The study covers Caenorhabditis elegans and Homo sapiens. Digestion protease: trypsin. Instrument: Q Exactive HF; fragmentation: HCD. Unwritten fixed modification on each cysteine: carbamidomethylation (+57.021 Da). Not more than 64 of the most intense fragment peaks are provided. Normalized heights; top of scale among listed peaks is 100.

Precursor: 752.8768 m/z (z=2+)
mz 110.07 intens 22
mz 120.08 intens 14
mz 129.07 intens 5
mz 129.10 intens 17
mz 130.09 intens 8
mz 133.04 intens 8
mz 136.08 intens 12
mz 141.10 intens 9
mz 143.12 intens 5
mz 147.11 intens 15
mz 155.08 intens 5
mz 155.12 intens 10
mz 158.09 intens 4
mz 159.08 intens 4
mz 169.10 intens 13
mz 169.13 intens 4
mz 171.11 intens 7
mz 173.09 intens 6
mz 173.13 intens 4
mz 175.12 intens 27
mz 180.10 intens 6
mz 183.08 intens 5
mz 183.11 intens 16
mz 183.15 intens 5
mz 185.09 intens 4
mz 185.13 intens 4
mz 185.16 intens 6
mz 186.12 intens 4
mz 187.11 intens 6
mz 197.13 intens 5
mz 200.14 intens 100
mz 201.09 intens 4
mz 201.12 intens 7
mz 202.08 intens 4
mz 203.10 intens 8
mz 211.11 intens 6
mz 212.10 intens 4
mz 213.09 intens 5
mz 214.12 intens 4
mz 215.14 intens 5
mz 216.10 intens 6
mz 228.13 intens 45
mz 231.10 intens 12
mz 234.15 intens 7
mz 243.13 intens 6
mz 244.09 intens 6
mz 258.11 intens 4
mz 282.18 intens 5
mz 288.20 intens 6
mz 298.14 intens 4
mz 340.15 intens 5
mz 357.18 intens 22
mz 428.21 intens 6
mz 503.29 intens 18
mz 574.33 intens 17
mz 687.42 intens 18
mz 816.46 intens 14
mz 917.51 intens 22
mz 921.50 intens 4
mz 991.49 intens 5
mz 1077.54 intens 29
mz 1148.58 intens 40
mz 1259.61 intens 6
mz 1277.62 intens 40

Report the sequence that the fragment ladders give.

A neutral mass of 1503.739 Da follows from the precursor at m/z 752.8768 with charge 2+.

y series | from C-terminus | start H2O + H+ (19.018):
y1 175.12: +156.10 = R
y2 288.20: +113.08 = L/I
y4 503.29: +215.09 = a mass that would fit N + T, or Q + S
y5 574.33: +71.04 = A
y6 687.42: +113.09 = L/I
y7 816.46: +129.04 = E
y8 917.51: +101.05 = T
y9 1077.54: +160.03 = C(+57.02)
y10 1148.58: +71.04 = A
y11 1277.62: +129.04 = E
From the last y ion up to MH+: 227.13 = a mass that would fit A + R, or L/I + N, or Q + V

b series, reading in from the N-terminus, initial value a proton (1.007):
b2 228.13: +227.12 = a mass that would fit A + R, or L/I + N, or Q + V
b3 357.18: +129.05 = E
b4 428.21: +71.03 = A

Putting the steps together: {227.12}EACTELA{215.09}LR. This is not a full sequence. L stands for leucine or isoleucine, which have the same mass.

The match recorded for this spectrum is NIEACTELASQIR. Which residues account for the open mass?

The gap of 227.12 is NI, calculated 227.127.
The gap of 215.09 is SQ, calculated 215.091.
Its calculated mass is 1503.735 Da, and the precursor gives 1503.739.

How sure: 99%
Peak annotations: imm C(cam) = 133.04; y1-NH3 = 158.09; int(AS) = 159.08; int(EA-CO) = 173.09; y1 = 175.12; int(EA-H2O) = 183.08; int(LA) = 185.13; a2 = 200.14; int(EA) = 201.09; int(TE-CO) = 203.10; b2-NH3 = 211.11; int(TE-H2O) = 213.09; int(SQ) = 216.10; b2 = 228.13; int(TE) = 231.10; y2 = 288.20; b3-NH3 = 340.15; b3 = 357.18; b4 = 428.21; y4 = 503.29; y5 = 574.33; y6 = 687.42; y7 = 816.46; y8 = 917.51; y9 = 1077.54; y10 = 1148.58; y11-H2O = 1259.61; y11 = 1277.62